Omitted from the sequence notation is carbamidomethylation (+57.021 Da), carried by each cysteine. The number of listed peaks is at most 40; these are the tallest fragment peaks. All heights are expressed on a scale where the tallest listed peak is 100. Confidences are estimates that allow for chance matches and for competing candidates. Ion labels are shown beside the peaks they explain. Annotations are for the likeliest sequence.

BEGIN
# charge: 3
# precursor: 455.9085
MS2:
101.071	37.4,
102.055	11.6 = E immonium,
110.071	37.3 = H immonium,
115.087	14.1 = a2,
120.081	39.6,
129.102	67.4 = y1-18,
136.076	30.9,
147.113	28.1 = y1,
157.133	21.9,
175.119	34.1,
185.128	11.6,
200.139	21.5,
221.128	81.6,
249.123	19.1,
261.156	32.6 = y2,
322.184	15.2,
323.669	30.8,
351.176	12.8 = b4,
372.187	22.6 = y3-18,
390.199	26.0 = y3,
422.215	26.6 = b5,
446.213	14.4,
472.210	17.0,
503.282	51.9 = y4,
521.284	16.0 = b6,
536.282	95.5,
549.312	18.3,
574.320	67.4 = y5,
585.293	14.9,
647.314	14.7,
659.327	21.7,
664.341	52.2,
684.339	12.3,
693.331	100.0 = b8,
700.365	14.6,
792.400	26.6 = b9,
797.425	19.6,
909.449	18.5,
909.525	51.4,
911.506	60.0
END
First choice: AAAHAVGDVALENK
Probability: 99%
PTMs: none
Chemical formula: C58H96N18O20
Calculated monoisotopic mass: 1364.7048 Da
Precursor error: -0.8 ppm
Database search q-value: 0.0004
Order not fixed by the main ion series: A1-H4, G7-D8

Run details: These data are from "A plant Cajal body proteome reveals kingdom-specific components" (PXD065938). The sample analysed here came from Nicotiana benthamiana. Sample details: material: leaf nuclear fractions and isolated Cajal bodies; extract: fluorescence-activated sorted nuclei and particles, crosslink reversed; method: label-free, Orbitrap Exploris 480, top20 HCD; pooled peak list. Proteins were digested with trypsin. The peak lists were processed by MaxQuant, which moves fragments of known charge to their 1+ m/z.